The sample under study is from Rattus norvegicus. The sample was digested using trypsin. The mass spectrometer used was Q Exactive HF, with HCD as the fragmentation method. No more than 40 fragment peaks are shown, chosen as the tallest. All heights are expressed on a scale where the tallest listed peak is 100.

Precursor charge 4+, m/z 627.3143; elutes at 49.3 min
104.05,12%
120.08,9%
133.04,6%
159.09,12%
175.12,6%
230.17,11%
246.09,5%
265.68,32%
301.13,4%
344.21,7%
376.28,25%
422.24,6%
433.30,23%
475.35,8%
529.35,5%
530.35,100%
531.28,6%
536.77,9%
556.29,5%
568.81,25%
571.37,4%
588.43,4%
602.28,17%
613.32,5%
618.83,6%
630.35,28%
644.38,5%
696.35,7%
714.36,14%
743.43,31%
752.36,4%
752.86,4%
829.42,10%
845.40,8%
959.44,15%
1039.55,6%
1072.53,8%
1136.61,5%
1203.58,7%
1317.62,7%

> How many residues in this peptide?
Residue count: 18.

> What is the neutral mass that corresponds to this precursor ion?
The neutral mass is 2505.228 Da, from (m/z − 1.00728) × 4.

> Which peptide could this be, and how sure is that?
(tmt)-NPDGTMNLMNWEC(cam)AIPGK(tmt) (0.99)

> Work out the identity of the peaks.
104.05	imm M
133.04	imm C(cam)
159.09	imm W
230.17	cleaved tag
246.09	internal-MN
265.68	y3++
301.13	internal-NW
344.21	b1+
376.28	y1+
433.30	y2+
530.35	y3+
556.29	b3+
613.32	b4+
696.35	b5-H2O+
714.36	b5+
845.40	b6+
959.44	b7+
1072.53	b8+
1203.58	b9+
1317.62	b10+

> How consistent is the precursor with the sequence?
Theoretical m/z = 627.3128, thus error = +2.4 ppm.

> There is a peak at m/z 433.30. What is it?
The peak at m/z 433.30 is the ion y2+, which here means the last 2 residues (GK), charge 1+.

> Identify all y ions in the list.
y1, y2 and y3.

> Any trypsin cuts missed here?
None present.